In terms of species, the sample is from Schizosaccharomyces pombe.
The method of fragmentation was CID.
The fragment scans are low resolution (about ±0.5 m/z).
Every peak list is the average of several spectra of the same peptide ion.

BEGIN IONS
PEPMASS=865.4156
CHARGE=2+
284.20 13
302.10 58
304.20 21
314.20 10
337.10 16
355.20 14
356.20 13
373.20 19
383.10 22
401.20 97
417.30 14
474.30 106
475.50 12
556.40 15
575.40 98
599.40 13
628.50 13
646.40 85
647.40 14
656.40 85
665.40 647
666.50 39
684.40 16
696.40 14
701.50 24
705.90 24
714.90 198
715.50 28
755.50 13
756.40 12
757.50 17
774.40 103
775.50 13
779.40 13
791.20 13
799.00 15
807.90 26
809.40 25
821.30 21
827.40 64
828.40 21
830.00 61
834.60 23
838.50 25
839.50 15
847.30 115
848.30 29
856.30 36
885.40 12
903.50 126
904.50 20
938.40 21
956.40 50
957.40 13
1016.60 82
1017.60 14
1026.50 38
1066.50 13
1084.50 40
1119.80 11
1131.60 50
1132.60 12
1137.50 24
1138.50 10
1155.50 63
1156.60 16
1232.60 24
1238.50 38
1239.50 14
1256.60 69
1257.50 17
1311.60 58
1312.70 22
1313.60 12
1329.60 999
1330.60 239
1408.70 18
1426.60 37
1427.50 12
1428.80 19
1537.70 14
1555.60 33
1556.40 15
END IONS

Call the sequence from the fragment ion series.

The precursor at m/z 865.4156 with charge 2+ has a neutral mass of 1728.817 Da.

y ladder, starting at 19.018 for water plus a proton, read from the C-terminus:
y2 304.20: +285.18 = a mass that would fit E + R, or V + W
y3 417.30: +113.10 = L/I
y4 474.30: +57.00 = G
y5 575.40: +101.10 = T
y6 646.40: +71.00 = A
y7 774.40: +128.00 = K/Q
y8 903.50: +129.10 = E
y9 1016.60: +113.10 = L/I
y10 1131.60: +115.00 = D
y11 1232.60: +101.00 = T
y12 1329.60: +97.00 = P
Gap from the last y ion to MH+: 400.22 = residues not identified by this step

Start at 1.007 (a proton) and follow the b series from the N-terminus:
b? 302.10: +301.09 = a mass that would fit D + W
b? 401.20: +99.10 = V
b? 827.40: +426.20 = residues not identified by this step
b? 956.40: +129.00 = E
b? 1084.50: +128.10 = K/Q
b? 1155.50: +71.00 = A
b? 1256.60: +101.10 = T
b? 1426.60: +170.00 = a mass that would fit A + V, or G + L/I
b? 1555.60: +129.00 = E
Delta mass, final b ion to full peptide (MH+ minus water): 156.21 = R

Result: <gap 301.09>VPTDLE(K/Q)ATGLER, incomplete where a mass is shown. Each L may be isoleucine.

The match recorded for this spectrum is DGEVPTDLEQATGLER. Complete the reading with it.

DGE accounts for the 301.09 gap (calc. 301.091).
The whole peptide comes to 1728.817 Da, against 1728.817 measured.

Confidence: firm
Assigned peaks: y2+ at 304.20 | y3+ at 417.30 | y4+ at 474.30 | y5+ at 575.40 | y6+ at 646.40 | y7+ at 774.40 | y8+ at 903.50 | y9+ at 1016.60 | y10+ at 1131.60 | y11+ at 1232.60 | y12+ at 1329.60 | y12++ at 665.40 | y13++ at 714.90 | y15++ at 807.90 | b3+ at 302.10 | b4+ at 401.20 | b8+ at 827.40 | b9+ at 956.40 | b10+ at 1084.50 | b11+ at 1155.50 | b12+ at 1256.60 | b14+ at 1426.60 | b15+ at 1555.60 | y12-H2O+ at 1311.60 | y12-H2O++ at 656.40 | y13-H2O++ at 705.90 | b4-H2O+ at 383.10 | b8-H2O+ at 809.40 | b9-H2O+ at 938.40 | b11-H2O+ at 1137.50 | b12-H2O+ at 1238.50 | y6+ isotope at 647.40 | y7+ isotope at 775.50 | b8+ isotope at 828.40 | y8+ isotope at 904.50 | b9+ isotope at 957.40 | y9+ isotope at 1017.60 | y10+ isotope at 1132.60 | b11+ isotope at 1156.60 | b12+ isotope at 1257.50 | y12+ isotope at 1330.60 | b14+ isotope at 1427.50 | b15+ isotope at 1556.40